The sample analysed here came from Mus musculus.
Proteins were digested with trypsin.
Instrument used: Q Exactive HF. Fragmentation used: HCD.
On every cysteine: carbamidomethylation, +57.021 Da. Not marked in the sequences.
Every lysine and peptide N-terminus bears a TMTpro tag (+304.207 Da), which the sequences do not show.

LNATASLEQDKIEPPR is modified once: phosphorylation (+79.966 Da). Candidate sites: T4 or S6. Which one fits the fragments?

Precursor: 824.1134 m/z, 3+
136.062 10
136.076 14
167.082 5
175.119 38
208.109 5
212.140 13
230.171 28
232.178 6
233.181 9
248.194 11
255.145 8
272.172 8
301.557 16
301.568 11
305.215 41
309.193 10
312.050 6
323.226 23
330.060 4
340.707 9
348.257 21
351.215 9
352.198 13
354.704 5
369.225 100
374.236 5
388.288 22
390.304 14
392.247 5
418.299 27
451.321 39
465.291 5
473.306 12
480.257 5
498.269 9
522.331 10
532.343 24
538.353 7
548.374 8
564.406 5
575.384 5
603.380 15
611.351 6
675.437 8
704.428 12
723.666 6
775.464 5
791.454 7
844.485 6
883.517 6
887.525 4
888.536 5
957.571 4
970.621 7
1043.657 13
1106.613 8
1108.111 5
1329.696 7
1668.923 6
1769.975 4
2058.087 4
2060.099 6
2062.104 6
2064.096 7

b4+ at 704.428 and b5+ at 775.464 can be matched with the modification on S6, but not with it on T4. So it is S6: LNATAS[Phospho]LEQDKIEPPR.

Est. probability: 0.99
Fragment matches: 175.119 [y1+], 255.145 [y2-NH3+], 272.172 [y2+], 305.215 [intact tag], 351.215 [y3-H2O+], 352.198 [y3-NH3+], 369.225 [y3+], 390.304 [a1+], 418.299 [b1+], 480.257 [y4-H2O+], 498.269 [y4+], 522.331 [y6++], 532.343 [b2+], 575.384 [a3+], 603.380 [b3+], 611.351 [y5+], 675.437 [int. KIE], 704.428 [b4+], 775.464 [b5+], 791.454 [parent-H3PO4+++], 844.485 [b6-H3PO4+], 957.571 [b7-H3PO4+], 1043.657 [y6+], 1329.696 [b10-H3PO4+], 1668.923 [y12-H3PO4+], 1769.975 [y13-H3PO4+]